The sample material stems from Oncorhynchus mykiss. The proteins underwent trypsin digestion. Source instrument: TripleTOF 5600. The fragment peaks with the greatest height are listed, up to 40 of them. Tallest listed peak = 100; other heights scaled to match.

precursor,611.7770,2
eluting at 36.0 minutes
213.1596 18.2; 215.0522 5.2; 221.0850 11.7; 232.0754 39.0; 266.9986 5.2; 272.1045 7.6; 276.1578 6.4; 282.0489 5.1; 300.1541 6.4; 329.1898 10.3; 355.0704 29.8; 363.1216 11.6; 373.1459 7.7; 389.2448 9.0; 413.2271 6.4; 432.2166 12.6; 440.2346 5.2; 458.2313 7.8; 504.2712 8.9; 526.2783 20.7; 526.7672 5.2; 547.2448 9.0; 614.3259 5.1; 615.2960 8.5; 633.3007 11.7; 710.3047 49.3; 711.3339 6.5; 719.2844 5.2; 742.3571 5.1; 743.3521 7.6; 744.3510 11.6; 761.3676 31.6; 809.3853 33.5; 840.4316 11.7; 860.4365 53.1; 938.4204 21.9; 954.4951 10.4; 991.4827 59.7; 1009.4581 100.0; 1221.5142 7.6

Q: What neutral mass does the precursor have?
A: Subtract 1.00728 from the m/z and multiply the result by 2: 1221.539 Da.

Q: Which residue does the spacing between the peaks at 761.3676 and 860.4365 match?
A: A difference of 99.0689 is observed; it matches valine (V), residue mass 99.0684.

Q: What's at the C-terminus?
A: K, that is, lysine.

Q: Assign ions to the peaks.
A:
| m/z | ion |
|---|---|
| 276.1578 | y2 +EK |
| 389.2448 | y3 +L |
| 504.2712 | y4 +D |
| 633.3007 | y5 +E |
| 761.3676 | y6 +Q |
| 860.4365 | y7 +V |
| 991.4827 | y8 +M |
| 232.0754 | b2 +AC(+57.02) |
| 363.1216 | b3 +M |
| 719.2844 | b6 +VQE |
| 615.2960 | y5-18 |
| 743.3521 | y6-18 |
| 744.3510 | y6-17 |

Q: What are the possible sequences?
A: AC(+57.02)MVQEDLEK
How sure: very high

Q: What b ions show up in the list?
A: b2, b3 and b6.

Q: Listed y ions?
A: y2, y3, y4, y5, y6, y7 and y8.

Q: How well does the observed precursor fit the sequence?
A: A theoretical m/z of 611.7758 puts the error at +2.0 ppm.

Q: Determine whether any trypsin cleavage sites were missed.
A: Zero.